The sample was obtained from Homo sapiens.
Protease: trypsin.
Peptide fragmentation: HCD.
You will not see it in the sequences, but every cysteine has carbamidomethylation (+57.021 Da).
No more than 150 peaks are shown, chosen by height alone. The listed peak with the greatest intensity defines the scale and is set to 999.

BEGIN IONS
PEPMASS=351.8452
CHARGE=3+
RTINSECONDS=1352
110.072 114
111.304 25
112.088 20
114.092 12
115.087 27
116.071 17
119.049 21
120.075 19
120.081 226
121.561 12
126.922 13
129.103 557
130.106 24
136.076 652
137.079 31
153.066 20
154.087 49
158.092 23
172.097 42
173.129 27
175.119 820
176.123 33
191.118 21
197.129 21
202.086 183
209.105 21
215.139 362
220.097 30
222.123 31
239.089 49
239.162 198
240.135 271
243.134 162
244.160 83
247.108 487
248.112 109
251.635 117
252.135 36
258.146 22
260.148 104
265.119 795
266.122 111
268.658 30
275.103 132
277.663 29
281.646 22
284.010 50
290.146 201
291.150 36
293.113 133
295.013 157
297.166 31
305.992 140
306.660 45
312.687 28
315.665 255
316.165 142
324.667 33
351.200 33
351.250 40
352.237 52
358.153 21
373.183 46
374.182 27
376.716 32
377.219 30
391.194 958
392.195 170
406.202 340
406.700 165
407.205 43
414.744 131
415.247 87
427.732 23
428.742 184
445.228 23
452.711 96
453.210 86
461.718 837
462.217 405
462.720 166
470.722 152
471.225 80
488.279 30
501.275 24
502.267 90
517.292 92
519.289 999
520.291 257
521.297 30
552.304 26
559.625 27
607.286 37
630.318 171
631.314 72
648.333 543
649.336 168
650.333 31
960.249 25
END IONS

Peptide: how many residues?
8 residues long.

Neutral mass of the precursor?
From (m/z − 1.00728) × 3 we get 1052.514 Da.

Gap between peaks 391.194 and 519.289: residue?
The two peaks differ by 128.095; this matches lysine (K), residue mass 128.095.

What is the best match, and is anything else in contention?
IEYEKTDR
Posterior probability: 0.99

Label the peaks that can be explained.
112.088 imm R-NH3, 136.076 imm Y, 137.079 imm Y M+1, 158.092 y1-NH3, 175.119 y1, 176.123 y1 M+1, 215.139 a2, 240.135 internal EK-H2O, 243.134 b2, 251.635 y4-NH3++, 252.135 y4-NH3++ M+1, 258.146 internal EK, 260.148 y4++, 265.119 internal EY-CO, 266.122 internal EY-CO M+1, 275.103 internal EY-H2O, 290.146 y2, 291.150 y2 M+1, 293.113 internal EY, 315.665 y5-H2O++, 316.165 y5-H2O++ M+1, 324.667 y5++, 373.183 y3-H2O, 391.194 y3, 392.195 y3 M+1, 406.202 b3, 407.205 b3 M+1, 461.718 y7-H2O++, 462.217 y7-H2O++ M+1, 462.720 y7-H2O++ M+2, 470.722 y7++, 471.225 y7++ M+1, 501.275 y4-H2O, 502.267 y4-NH3, 519.289 y4, 520.291 y4 M+1, 521.297 y4 M+2, 630.318 y5-H2O, 648.333 y5, 649.336 y5 M+1, 650.333 y5 M+2

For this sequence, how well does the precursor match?
Calculated m/z 351.8452 implies an error of -0.1 ppm.